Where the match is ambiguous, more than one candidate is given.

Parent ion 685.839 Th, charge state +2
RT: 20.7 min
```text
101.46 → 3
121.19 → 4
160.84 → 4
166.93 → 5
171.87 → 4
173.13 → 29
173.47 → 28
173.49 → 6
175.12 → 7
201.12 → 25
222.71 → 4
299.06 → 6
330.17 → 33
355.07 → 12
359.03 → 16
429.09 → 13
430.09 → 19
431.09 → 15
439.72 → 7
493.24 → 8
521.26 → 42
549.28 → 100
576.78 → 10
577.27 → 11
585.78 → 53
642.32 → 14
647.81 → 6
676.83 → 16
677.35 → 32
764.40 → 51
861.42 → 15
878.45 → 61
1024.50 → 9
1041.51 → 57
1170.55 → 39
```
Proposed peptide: SLEYNSKPNYR
Conf.: 99%
Modified residues: none
Molecular formula: C60H91N17O20
Theoretical neutral mass: 1369.6626 Da
Matched intensity: 75%
Backbone bonds with an ion: 7 of 10
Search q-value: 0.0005
From protein: Ketol-acid reductoisomerase, mitochondrial (ilv5, B6JVI5)
Precursor neutral mass: 1369.663 Da
Residues whose order the peaks leave open: S6-K7, P8-Y10
Peak annotations:
- 549.28: y4
- 878.45: y7
- 1041.51: y8
- 585.78: y9(2+)
- 764.40: y6
- 521.26: y8(2+)
- 1170.55: y9
- 330.17: b3
- 173.13: a2
- 201.12: b2
- 676.83: parent-H2O(2+)
- 861.42: y7-NH3
- 642.32: y10(2+)
- 577.27: y9-H2O(2+)+i
- 576.78: y9-H2O(2+)
- 175.12: y1
- 439.72: y7(2+)

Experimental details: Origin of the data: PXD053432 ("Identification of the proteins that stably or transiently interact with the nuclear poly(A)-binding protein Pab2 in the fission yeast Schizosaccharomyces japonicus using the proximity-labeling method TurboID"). The sample was obtained from Schizosaccharomyces japonicus. The sample: material: vegetative cells; genotype: parental strain (untagged); treatment: no bait (parental control); extract: streptavidin enrichment of biotinylated proteins. Protease: trypsin. Peptides were fragmented with HCD and the spectra were recorded on Orbitrap Fusion.